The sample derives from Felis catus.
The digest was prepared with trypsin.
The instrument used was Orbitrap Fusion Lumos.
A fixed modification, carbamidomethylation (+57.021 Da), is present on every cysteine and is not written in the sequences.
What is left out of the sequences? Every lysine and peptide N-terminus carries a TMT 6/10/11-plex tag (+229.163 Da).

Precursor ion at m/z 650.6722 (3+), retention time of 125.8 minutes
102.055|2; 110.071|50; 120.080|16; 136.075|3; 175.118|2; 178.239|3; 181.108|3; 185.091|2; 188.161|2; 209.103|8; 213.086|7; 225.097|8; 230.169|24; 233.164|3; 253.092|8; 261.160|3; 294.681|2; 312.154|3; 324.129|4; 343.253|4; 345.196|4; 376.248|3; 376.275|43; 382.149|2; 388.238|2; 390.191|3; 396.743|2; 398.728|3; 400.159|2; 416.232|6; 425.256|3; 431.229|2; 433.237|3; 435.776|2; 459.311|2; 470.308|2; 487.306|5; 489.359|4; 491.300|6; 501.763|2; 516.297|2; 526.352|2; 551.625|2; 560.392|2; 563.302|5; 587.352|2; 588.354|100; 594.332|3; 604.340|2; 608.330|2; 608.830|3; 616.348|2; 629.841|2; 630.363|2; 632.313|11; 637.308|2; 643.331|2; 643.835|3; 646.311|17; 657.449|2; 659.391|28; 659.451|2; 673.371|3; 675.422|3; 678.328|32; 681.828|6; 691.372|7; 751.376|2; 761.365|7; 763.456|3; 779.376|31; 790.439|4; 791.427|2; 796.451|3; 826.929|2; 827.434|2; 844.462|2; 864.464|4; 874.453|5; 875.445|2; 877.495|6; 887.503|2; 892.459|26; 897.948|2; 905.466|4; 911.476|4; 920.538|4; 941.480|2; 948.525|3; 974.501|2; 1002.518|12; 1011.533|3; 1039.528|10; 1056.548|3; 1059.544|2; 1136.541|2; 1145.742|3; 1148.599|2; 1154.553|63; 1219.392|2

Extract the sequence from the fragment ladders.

The neutral mass is 1948.995 Da for the 3+ precursor at m/z 650.6722.

The y series is read from the C-terminus and starts from water plus a proton (19.018):
y1 376.275: +357.257 = K(+229.16)
y2 491.300: +115.025 = D
y3 588.354: +97.054 = P
y4 659.391: +71.037 = A
y5 796.451: +137.060 = H
y6 911.476: +115.025 = D
End of the y ladder to MH+: 1038.53 = residues not identified by this step

Starting from a proton (1.007), the b series reads from the N-terminus:
b1 345.196: +344.189 = D with the terminal +229.16
b2 416.232: +71.036 = A
b3 563.302: +147.070 = F
b4 678.328: +115.026 = D
b5 779.376: +101.048 = T
b6 892.459: +113.083 = L/I
b7 1039.528: +147.069 = F
b8 1154.553: +115.025 = D

Match = DAFDTLFDHAPDK, mass (calc.) = 1948.994 Da. Note that the steps do not separate L from I.

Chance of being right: 0.99
Peaks accounted for:
110.071	immonium H
120.080	immonium F
181.108	int(HA-CO)
185.091	int(PD-CO)
209.103	int(HA)
213.086	int(PD)
225.097	int(DH-CO)
230.169	tag ion
233.164	int(LF-CO)
253.092	int(DH)
261.160	int(LF)
294.681	y3++
324.129	int(DHA)
345.196	b1
376.275	y1
388.238	a2
398.728	y5++
400.159	int(FDH)
416.232	b2
491.300	y2
563.302	b3
588.354	y3
637.308	b9-H2O++
646.311	b9++
659.391	y4
678.328	b4
681.828	b10++
751.376	a5
761.365	b5-H2O
779.376	b5
796.451	y5
864.464	a6
874.453	b6-H2O
892.459	b6
911.476	y6
1011.533	a7
1039.528	b7
1136.541	b8-H2O
1154.553	b8